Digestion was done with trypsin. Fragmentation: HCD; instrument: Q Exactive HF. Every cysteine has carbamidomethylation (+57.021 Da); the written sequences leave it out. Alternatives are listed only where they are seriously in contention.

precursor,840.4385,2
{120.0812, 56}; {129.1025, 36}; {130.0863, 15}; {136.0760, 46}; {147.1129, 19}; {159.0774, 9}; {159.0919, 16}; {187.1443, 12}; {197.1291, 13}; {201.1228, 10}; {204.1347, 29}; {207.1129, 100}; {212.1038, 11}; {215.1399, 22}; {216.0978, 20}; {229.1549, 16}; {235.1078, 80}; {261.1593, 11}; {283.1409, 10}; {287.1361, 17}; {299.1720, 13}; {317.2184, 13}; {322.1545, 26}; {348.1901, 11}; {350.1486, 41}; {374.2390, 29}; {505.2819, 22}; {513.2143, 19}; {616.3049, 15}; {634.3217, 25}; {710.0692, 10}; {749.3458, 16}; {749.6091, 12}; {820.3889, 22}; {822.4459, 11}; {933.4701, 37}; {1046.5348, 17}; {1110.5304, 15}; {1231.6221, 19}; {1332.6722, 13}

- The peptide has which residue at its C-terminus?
  Lysine (K).

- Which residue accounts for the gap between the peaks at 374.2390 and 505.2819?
  Taking the difference yields 131.0429, in agreement with methionine (M), residue mass 131.0405.

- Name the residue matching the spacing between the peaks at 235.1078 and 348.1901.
  The gap equals 113.0823 and corresponds to leucine or isoleucine (L/I), which has a residue mass of 113.0841.

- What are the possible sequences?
  SFLTGGAILADEMGLGK 99%

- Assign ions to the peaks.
  120.0812	imm(F)
129.1025	y1-H2O
130.0863	y1-NH3
147.1129	y1
159.0774	TG internal
187.1443	LT-CO internal
197.1291	LT-H2O internal
204.1347	y2
207.1129	a2
215.1399	LT internal
216.0978	TGG internal
235.1078	b2
261.1593	FL internal
287.1361	TGGA internal
299.1720	GGAI internal
317.2184	y3
348.1901	b3
374.2390	y4
505.2819	y5
616.3049	b7-H2O
634.3217	b7
749.3458	y7
820.3889	y8
933.4701	y9
1046.5348	b11
1231.6221	y13
1332.6722	y14

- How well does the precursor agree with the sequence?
  The calculated m/z comes out at 840.4373, for an error of +1.5 ppm.